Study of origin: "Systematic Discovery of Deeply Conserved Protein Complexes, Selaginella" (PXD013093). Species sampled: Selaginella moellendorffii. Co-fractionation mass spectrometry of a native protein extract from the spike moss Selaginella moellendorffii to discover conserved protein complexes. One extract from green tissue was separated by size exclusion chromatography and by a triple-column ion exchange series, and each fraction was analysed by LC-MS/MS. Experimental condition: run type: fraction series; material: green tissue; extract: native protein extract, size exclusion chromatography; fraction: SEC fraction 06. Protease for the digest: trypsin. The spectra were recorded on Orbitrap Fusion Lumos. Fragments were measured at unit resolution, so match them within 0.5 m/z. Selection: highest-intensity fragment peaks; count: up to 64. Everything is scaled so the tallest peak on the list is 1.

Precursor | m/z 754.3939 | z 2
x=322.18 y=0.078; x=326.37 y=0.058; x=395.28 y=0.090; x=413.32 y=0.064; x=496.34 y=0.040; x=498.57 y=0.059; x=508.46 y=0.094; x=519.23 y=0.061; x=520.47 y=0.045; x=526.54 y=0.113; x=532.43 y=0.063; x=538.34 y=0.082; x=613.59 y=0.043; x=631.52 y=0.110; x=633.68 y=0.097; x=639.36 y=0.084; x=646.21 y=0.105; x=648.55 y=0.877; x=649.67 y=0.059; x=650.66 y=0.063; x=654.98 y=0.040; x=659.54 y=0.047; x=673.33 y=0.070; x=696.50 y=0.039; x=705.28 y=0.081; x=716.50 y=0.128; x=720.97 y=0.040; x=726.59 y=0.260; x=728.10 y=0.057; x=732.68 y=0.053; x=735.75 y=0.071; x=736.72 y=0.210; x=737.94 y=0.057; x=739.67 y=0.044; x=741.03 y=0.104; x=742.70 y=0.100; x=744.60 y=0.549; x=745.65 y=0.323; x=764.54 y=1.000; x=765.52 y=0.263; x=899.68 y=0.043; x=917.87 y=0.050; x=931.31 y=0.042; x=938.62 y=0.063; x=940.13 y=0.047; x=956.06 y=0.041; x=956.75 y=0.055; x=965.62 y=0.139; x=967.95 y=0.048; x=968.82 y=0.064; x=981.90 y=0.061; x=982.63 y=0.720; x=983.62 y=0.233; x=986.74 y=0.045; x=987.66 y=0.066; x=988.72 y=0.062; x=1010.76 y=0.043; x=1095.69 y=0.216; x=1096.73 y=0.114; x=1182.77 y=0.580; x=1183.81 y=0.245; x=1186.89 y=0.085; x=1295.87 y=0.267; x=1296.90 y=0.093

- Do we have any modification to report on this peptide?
  Yes. Modification list: dioxidation on W6.

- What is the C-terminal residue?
  Arginine (R).

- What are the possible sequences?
  VILSLW(diox)PETDFR, 90%

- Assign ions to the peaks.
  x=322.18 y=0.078 n/a; x=326.37 y=0.058 b3; x=395.28 y=0.090 b4-H2O; x=413.32 y=0.064 b4; x=496.34 y=0.040 n/a; x=498.57 y=0.059 a5; x=508.46 y=0.094 b5-H2O; x=519.23 y=0.061 n/a; x=520.47 y=0.045 n/a; x=526.54 y=0.113 b5; x=532.43 y=0.063 n/a; x=538.34 y=0.082 y4; x=613.59 y=0.043 n/a; x=631.52 y=0.110 n/a; x=633.68 y=0.097 n/a; x=639.36 y=0.084 n/a; x=646.21 y=0.105 n/a; x=648.55 y=0.877 y10²⁺; x=649.67 y=0.059 n/a; x=650.66 y=0.063 n/a; x=654.98 y=0.040 n/a; x=659.54 y=0.047 n/a; x=673.33 y=0.070 n/a; x=696.50 y=0.039 n/a; x=705.28 y=0.081 y11²⁺; x=716.50 y=0.128 n/a; x=720.97 y=0.040 n/a; x=726.59 y=0.260 b6-H2O; x=728.10 y=0.057 n/a; x=732.68 y=0.053 n/a; x=735.75 y=0.071 n/a; x=736.72 y=0.210 n/a; x=737.94 y=0.057 n/a; x=739.67 y=0.044 n/a; x=741.03 y=0.104 n/a; x=742.70 y=0.100 n/a; x=744.60 y=0.549 b6; x=745.65 y=0.323 n/a; x=764.54 y=1.000 y6; x=765.52 y=0.263 y6+i; x=899.68 y=0.043 n/a; x=917.87 y=0.050 n/a; x=931.31 y=0.042 n/a; x=938.62 y=0.063 n/a; x=940.13 y=0.047 n/a; x=956.06 y=0.041 n/a; x=956.75 y=0.055 n/a; x=965.62 y=0.139 y7-NH3; x=967.95 y=0.048 n/a; x=968.82 y=0.064 n/a; x=981.90 y=0.061 n/a; x=982.63 y=0.720 y7; x=983.62 y=0.233 y7+i; x=986.74 y=0.045 n/a; x=987.66 y=0.066 n/a; x=988.72 y=0.062 n/a; x=1010.76 y=0.043 n/a; x=1095.69 y=0.216 y8; x=1096.73 y=0.114 y8+i; x=1182.77 y=0.580 y9; x=1183.81 y=0.245 y9+i; x=1186.89 y=0.085 b10; x=1295.87 y=0.267 y10; x=1296.90 y=0.093 y10+i

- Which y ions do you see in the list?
  y4, y6, y7, y8, y9, y10 and y11.

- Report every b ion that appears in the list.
  b3, b4, b5, b6 and b10.

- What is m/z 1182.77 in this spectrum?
  m/z 1182.77 corresponds to y9, i.e. the last 9 residues (SLWPETDFR), charge 1+.